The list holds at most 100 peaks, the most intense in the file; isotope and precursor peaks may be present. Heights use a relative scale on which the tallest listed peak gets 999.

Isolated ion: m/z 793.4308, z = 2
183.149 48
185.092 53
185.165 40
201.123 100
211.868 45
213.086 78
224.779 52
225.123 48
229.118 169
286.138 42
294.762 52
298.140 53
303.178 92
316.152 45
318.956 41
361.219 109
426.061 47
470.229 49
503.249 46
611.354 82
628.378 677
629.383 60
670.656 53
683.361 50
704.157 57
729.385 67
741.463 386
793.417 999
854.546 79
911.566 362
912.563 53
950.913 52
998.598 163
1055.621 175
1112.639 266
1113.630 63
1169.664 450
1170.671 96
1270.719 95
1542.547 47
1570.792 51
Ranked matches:
* IDSTGGGSGILPAVSVR [99%]
Molecular formula: C67H116N20O24
Precursor mass error: -0.1 ppm
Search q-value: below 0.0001
Protein: VWFA domain-containing protein (CT2279, Q8KA89)
Order not shown by the fragments: I1-D2, P12-V14, S15-R17
Ions assigned: 628.38 y6, 1169.66 y13, 741.46 y7, 911.57 y9, 1112.64 y12, 1055.62 y11, 229.12 b2, 998.60 y10, 361.22 y3, 201.12 a2, 1170.67 y13 isotope, 1270.72 y14, 611.35 y6-NH3, 854.55 y8, 629.38 y6 isotope, 298.14 b3-H2O, 912.56 y9 isotope, 316.15 b3

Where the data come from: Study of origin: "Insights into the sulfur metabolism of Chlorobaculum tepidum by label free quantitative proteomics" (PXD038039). The biological source of the sample is Chlorobaculum tepidum TLS. Experimental condition: material: whole cell lysate; time: 40 hours post incubation. Enzymatic digestion was performed using trypsin. Fragmentation technique: HCD.